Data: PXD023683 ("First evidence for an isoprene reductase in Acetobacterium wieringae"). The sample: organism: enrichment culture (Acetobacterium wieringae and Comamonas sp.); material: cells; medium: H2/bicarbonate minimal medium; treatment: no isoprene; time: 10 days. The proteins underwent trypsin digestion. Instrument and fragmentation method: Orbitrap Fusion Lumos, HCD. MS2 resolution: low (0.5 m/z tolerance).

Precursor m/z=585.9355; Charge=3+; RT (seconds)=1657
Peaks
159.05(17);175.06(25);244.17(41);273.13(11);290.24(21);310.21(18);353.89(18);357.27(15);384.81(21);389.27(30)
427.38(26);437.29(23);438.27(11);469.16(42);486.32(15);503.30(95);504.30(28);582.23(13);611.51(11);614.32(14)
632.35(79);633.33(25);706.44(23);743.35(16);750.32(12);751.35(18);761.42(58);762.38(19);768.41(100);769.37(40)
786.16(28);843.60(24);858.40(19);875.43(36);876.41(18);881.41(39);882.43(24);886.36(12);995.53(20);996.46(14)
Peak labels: imm W = 159.05; y1 = 175.06; y2-NH3 = 273.13; y2 = 290.24; b6++ = 384.81; y3 = 389.27; b3 = 437.29; y4 = 503.30; y4 13C = 504.30; y5-H2O = 614.32; y5 = 632.35; y5 13C = 633.33; y6-H2O = 743.35; b6-H2O = 750.32; y6 = 761.42; y6 13C = 762.38; b6 = 768.41; b6 13C = 769.37; y7-NH3 = 858.40; y7 = 875.43; y7 13C = 876.41; b7 = 881.41; b7 13C = 882.43; b8 = 995.53; b8 13C = 996.46
Possible sequences:
1. WIHSEDINEENVDR (prob. 0.99)
Matched intensity: 72%
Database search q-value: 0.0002
Measured neutral mass: 1754.785 Da
Order taken from the database: W1-H3, S4-D6